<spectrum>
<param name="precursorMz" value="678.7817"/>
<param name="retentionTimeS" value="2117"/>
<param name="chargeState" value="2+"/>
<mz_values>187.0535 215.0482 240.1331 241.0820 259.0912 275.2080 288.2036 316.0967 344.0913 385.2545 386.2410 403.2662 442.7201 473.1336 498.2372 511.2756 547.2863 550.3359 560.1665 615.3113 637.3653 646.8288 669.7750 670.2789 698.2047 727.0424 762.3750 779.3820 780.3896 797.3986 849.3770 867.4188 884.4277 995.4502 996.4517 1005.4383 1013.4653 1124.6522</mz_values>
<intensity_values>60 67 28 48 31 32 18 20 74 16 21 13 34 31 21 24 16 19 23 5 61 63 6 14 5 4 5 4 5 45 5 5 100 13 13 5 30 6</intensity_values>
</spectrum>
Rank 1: C[+39.9949]AEESC[+57.0215]SFQKK
Certainty: 0.75
Other contenders: nothing close
Precursor neutral mass: 1355.549 Da
Peak labels: 275.2080 y2, 403.2662 y3, 550.3359 y4, 637.3653 y5, 797.3986 y6, 884.4277 y7, 442.7201 y7 2+, 1013.4653 y8, 215.0482 b2, 344.0913 b3, 473.1336 b4, 560.1665 b5, 385.2545 y3-H2O, 386.2410 y3-NH3, 779.3820 y6-H2O, 996.4517 y8-NH3, 498.2372 y8-H2O 2+, 187.0535 a2, 316.0967 a3, 669.7750 precursor-H2O 2+, 241.0820 EE-H2O internal, 259.0912 EE internal

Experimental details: This sample is of Salmo salar origin. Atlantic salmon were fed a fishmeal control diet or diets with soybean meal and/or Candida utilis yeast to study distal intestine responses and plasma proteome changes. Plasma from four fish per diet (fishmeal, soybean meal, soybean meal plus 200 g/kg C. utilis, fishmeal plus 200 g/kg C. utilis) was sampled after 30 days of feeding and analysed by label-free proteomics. Sample details: material: blood plasma. The enzyme used for digestion was trypsin. Instrument | Q Exactive.